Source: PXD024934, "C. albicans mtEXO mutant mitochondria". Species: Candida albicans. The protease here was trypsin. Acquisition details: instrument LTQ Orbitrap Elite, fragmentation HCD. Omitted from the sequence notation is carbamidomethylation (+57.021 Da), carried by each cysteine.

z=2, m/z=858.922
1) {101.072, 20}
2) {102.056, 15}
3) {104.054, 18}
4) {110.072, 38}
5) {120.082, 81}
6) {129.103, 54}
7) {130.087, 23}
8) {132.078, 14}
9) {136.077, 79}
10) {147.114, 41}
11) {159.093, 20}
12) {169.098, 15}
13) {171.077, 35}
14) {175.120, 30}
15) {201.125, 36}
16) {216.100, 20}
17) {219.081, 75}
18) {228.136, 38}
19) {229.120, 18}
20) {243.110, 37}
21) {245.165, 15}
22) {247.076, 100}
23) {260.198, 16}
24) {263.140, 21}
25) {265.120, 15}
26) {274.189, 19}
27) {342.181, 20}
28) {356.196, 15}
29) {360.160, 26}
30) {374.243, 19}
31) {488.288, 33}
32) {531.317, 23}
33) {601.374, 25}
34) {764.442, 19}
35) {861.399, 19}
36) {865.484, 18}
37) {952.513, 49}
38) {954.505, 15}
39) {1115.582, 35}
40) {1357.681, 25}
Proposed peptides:
1) DMINQYSTYLNNLK - confident
Mods: none; Explained intensity: 65%; Backbone bonds with an ion: 11 of 13; Protein match: Altered inheritance of mitochondria protein 23, mitochondrial (AIM23, Q59YU1); Organism: Candida albicans; Order not shown by the fragments: D1-M2, N4-Q5
Peak labels: 147.114 = y1 | 260.198 = y2 | 374.243 = y3 | 488.288 = y4 | 601.374 = y5 | 764.442 = y6 | 865.484 = y7 | 952.513 = y8 | 1115.582 = y9 | 1357.681 = y11 | 247.076 = b2 | 360.160 = b3 | 129.103 = y1-H2O | 130.087 = y1-NH3 | 219.081 = a2 | 228.136 = int(IN) | 243.110 = int(NQ) | 265.120 = int(TY) | 342.181 = int(LNN) | 356.196 = int(INQ) | 101.072 = imm(Q) | 104.054 = imm(M) | 136.077 = imm(Y)